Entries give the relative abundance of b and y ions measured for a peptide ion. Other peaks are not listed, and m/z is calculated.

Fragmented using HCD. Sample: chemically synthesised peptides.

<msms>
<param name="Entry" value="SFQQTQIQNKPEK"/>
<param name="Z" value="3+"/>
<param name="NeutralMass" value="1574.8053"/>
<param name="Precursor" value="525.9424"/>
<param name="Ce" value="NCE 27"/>
<mzs>147.113 235.108 308.177 363.166 372.206 373.208 428.748 492.777 501.303 543.301 592.273 607.330 615.346 671.360 715.357 720.331 743.405 744.894 856.489 984.547 1085.595</mzs>
<intensities>24 241 2 43 18 99 42 49 21 240 13 390 52 999 3 10 74 43 54 20 38</intensities>
<ion>"y1" "b2" "y5 2+" "b3" "y6 2+" "y3" "y7 2+" "y8 2+" "y4" "y9 2+" "b5" "y10 2+" "y5" "y11 2+" "b12 2+" "b6" "y6" "y12 2+" "y7" "y8" "y9"</ion>
</msms>

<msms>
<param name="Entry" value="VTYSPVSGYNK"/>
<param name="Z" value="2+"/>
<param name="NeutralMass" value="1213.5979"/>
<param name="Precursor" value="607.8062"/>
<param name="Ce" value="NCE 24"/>
<mzs>147.113 201.123 261.156 364.187 382.701 424.219 426.217 451.219 481.241 507.748 548.271 558.272 568.273 647.340 667.341 734.372 764.394 851.426 954.457 1014.489 1068.500 1115.537</mzs>
<intensities>14 449 36 53 264 17 44 197 37 173 12 91 107 22 35 7 966 604 9 999 7 181</intensities>
<ion>"y1" "b2" "y2" "b3" "y7 2+" "y3" "y8 2+" "b4" "y4" "y9 2+" "b5" "y10 2+" "y5" "b6" "y6" "b7" "y7" "y8" "b9" "y9" "b10" "y10"</ion>
</msms>

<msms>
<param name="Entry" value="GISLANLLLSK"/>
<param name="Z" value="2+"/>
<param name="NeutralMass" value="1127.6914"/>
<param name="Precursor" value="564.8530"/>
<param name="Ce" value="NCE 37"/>
<mzs>147.113 171.113 234.145 258.145 347.229 460.313 573.397 687.440 758.477 871.561 958.593</mzs>
<intensities>395 848 469 466 589 387 216 386 999 219 774</intensities>
<ion>"y1" "b2" "y2" "b3" "y3" "y4" "y5" "y6" "y7" "y8" "y9"</ion>
</msms>

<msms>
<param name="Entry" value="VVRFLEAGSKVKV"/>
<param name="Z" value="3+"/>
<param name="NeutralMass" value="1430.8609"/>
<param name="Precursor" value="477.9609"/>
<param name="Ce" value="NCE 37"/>
<mzs>118.086 178.126 199.144 246.181 251.660 280.692 308.202 309.203 344.721 345.250 355.245 372.724 436.753 473.345 502.314 544.317 560.377 593.851 615.398 617.398 657.898 666.904 688.435 744.440 815.477 817.478 872.499 959.531 1087.626 1186.694</mzs>
<intensities>244 14 103 693 53 74 29 161 210 195 500 39 18 121 535 128 135 183 822 497 109 429 274 999 120 83 154 184 165 17</intensities>
<ion>"y1" "b3 2+" "b2" "y2" "b4 2+" "y5 2+" "b5 2+" "y6 2+" "y7 2+" "y3" "b3" "b6 2+" "b8 2+" "y4" "b4" "b10 2+" "y5" "b11 2+" "b5" "y6" "b12 2+" "y12 2+" "y7" "b6" "b7" "y8" "b8" "b9" "b10" "b11"</ion>
</msms>

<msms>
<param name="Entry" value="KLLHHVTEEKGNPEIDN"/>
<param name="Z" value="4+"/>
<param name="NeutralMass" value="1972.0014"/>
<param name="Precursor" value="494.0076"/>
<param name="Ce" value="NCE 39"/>
<mzs>133.061 242.186 248.088 315.198 355.270 364.732 415.256 462.921 479.777 492.329 495.272 538.286 544.298 608.346 629.388 636.857 693.878 728.457 742.404 806.926 958.547 1087.589</mzs>
<intensities>999 50 155 140 55 136 38 55 61 249 58 49 156 43 161 72 114 81 20 35 30 46</intensities>
<ion>"y1" "b2" "y2" "b5 2+" "b3" "b6 2+" "b7 2+" "b12 3+" "b8 2+" "b4" "b13 3+" "b14 3+" "b9 2+" "b10 2+" "b5" "b11 2+" "b12 2+" "b6" "b13 2+" "b14 2+" "b8" "b9"</ion>
</msms>

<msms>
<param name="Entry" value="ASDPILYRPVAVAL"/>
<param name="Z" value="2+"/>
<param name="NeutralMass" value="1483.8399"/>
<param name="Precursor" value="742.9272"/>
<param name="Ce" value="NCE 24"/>
<mzs>132.102 159.076 203.139 274.103 302.207 371.156 373.245 458.748 472.313 484.240 507.274 556.809 569.366 592.327 597.324 606.379 641.861 663.893 677.380 725.467 760.388 888.530 916.489 1001.614 1013.541 1112.610 1114.698 1183.647 1211.751 1282.715 1326.778 1353.753</mzs>
<intensities>180 41 999 147 131 172 63 13 3 247 9 56 163 467 338 648 661 70 395 205 111 406 156 298 3 105 59 272 140 357 21 54</intensities>
<ion>"y1" "b2" "y2" "b3" "y3" "b4" "y4" "b8 2+" "y5" "b5" "b9 2+" "b10 2+" "y6" "b11 2+" "b6" "y11 2+" "b12 2+" "y12 2+" "b13 2+" "y7" "b7" "y8" "b8" "y9" "b9" "b10" "y10" "b11" "y11" "b12" "y12" "b13"</ion>
</msms>

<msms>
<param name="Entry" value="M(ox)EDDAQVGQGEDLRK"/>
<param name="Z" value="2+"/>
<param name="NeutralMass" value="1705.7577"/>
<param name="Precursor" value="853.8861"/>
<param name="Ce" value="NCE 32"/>
<mzs>277.085 303.214 392.112 416.298 507.139 531.325 578.176 706.235 715.847 717.389 805.303 902.469 1001.537 1129.596 1200.633 1315.660 1430.687</mzs>
<intensities>126 66 119 303 230 105 143 114 86 218 110 999 454 192 200 97 72</intensities>
<ion>"b2" "y2" "b3" "y3" "b4" "y4" "b5" "b6" "y13 2+" "y6" "b7" "y8" "y9" "y10" "y11" "y12" "y13"</ion>
</msms>

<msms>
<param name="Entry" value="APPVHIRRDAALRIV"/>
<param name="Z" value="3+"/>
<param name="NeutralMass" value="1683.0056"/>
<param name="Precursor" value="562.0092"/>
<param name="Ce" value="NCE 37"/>
<mzs>118.086 169.097 231.170 266.150 387.271 457.283 464.285 521.799 557.317 571.393 591.875 642.430 660.405 709.939 757.457 758.465 806.992 1113.628</mzs>
<intensities>54 284 45 49 21 42 37 250 25 47 51 361 130 102 114 999 81 21</intensities>
<ion>"y1" "b2" "y2" "b3" "y3" "y8 2+" "b8 2+" "b9 2+" "b10 2+" "y5" "y10 2+" "y6" "y11 2+" "y12 2+" "y7" "y13 2+" "y14 2+" "b10"</ion>
</msms>

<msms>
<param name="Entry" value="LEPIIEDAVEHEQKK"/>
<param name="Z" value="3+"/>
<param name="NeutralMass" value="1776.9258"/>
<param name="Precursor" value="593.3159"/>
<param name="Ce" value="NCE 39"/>
<mzs>147.113 243.134 275.208 335.188 403.266 453.271 484.762 532.309 542.275 606.796 663.338 669.368 719.880 768.407 798.410 897.479 968.516 1083.543 1212.585 1325.670</mzs>
<intensities>540 999 191 86 206 139 236 272 299 430 553 696 201 194 561 246 400 552 510 298</intensities>
<ion>"y1" "b2" "y2" "y5 2+" "y3" "b4" "y8 2+" "y4" "y9 2+" "y10 2+" "y11 2+" "y5" "y12 2+" "y13 2+" "y6" "y7" "y8" "y9" "y10" "y11"</ion>
</msms>